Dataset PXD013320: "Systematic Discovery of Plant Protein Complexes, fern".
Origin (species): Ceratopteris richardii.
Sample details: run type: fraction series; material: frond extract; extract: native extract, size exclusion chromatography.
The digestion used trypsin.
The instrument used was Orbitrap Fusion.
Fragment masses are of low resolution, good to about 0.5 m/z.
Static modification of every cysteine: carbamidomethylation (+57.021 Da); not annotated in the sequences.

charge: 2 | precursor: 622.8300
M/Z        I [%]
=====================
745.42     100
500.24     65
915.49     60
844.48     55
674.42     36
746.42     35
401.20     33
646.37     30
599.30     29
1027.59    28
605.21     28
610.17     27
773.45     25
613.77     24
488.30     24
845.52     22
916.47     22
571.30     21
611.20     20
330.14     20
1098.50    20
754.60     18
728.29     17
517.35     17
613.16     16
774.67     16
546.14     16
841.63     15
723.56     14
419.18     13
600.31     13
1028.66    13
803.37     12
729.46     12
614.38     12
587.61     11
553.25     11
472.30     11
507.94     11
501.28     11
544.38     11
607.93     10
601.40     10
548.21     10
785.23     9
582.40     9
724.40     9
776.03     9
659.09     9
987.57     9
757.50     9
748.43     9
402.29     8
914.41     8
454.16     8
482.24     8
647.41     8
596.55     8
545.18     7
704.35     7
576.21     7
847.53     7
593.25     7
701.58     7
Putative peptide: DDVAVVEWLAK (99%)
Chemical formula: C57H89N13O18
Calculated mass: 1243.6449 Da
From protein: Aminotransferase class I/classII large domain-containing protein (KP509_22G058700, A0A8T2S8H6)
Position in protein: 218-228
Organism: Ceratopteris richardii
Neutral mass: 1243.645 Da
Residues the ladder does not order: none
Ions assigned:
517.35  y4
646.37  y5
745.42  y6
844.48  y7
915.49  y8
507.94  y9 2+
330.14  b3
401.20  b4
500.24  b5
599.30  b6
728.29  b7
914.41  b8
1027.59  b9
1098.50  b10
482.24  b5-H2O
613.77  precursor-H2O 2+
402.29  b4 isotope
501.28  b5 isotope
600.31  b6 isotope
647.41  y5 isotope
746.42  y6 isotope
845.52  y7 isotope
916.47  y8 isotope
1028.66  b9 isotope